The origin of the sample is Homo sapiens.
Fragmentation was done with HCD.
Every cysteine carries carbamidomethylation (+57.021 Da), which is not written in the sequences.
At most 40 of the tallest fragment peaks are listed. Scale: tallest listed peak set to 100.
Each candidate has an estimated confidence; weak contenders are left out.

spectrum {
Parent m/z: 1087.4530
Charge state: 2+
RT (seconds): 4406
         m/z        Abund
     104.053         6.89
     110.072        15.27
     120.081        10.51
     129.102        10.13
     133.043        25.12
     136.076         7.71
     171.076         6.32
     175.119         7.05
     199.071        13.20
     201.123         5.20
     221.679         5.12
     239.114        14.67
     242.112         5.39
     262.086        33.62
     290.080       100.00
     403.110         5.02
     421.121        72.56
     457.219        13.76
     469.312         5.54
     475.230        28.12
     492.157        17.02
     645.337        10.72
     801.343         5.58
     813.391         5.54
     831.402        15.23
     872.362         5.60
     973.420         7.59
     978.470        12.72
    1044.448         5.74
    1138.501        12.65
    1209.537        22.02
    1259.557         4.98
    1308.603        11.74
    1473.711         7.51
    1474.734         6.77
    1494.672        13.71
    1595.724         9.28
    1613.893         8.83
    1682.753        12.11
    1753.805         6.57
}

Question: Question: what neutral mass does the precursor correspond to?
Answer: From (m/z − 1.00728) × 2 we get 2172.891 Da.

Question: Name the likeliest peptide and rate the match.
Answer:
1. CEMASTGEVACFGEGIHTAF - 99%

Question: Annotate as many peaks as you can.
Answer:
m/z 104.05: imm(M)
m/z 110.07: imm(H)
m/z 120.08: imm(F)
m/z 133.04: a(1)
m/z 239.11: internal-HT
m/z 262.09: a(2)
m/z 290.08: b(2)
m/z 403.11: b(3)-H2O
m/z 421.12: b(3)
m/z 457.22: y(4)-H2O
m/z 475.23: y(4)
m/z 492.16: b(4)
m/z 645.34: y(6)
m/z 813.39: y(8)-H2O
m/z 831.40: y(8)
m/z 978.47: y(9)
m/z 1138.50: y(10)
m/z 1209.54: y(11)
m/z 1308.60: y(12)
m/z 1494.67: y(14)
m/z 1595.72: y(15)
m/z 1682.75: y(16)

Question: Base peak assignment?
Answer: Peak at m/z 290.080, assigned b(2): the first 2 residues (CE), charge 1+.

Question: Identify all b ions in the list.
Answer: b2, b3 and b4.